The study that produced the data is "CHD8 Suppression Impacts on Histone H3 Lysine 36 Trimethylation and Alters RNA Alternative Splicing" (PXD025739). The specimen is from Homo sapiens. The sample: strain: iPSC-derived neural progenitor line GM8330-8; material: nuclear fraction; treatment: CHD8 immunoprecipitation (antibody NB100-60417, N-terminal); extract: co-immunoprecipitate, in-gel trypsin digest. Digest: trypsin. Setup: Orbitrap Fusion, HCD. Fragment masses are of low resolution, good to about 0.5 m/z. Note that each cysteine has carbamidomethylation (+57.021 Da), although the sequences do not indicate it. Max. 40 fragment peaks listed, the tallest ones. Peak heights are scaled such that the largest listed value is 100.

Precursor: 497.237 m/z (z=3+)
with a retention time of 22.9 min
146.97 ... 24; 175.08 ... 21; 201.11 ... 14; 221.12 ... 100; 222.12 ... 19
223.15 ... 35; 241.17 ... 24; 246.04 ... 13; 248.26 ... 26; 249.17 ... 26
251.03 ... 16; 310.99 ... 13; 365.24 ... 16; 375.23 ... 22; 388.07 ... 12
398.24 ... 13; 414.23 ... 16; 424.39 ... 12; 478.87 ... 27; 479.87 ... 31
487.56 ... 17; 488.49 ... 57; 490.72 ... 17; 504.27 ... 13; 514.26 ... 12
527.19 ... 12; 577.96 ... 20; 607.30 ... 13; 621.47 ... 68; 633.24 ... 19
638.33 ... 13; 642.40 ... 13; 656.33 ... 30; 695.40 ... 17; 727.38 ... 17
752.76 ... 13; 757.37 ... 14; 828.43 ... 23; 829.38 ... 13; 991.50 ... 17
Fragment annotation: y2 248.26 | y4 514.26 | y5 642.40 | y6 757.37 | y7 828.43 | y8 991.50 | y9^2+ 577.96 | y10^2+ 621.47 | b2 249.17 | b8^2+ 488.49 | b8-18^2+ 479.87 | a2 221.12 | y7 iso1 829.38
Putative peptide: TFSYYADKHETK
Posterior probability: 0.99
Lower-ranked matches: none
Backbone bonds with an ion: 8 of 11 | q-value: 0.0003 | Protein match: Pleckstrin homology-like domain family B member 2 (PHLDB2, Q86SQ0) | Location: 1173-1184 | Species: Homo sapiens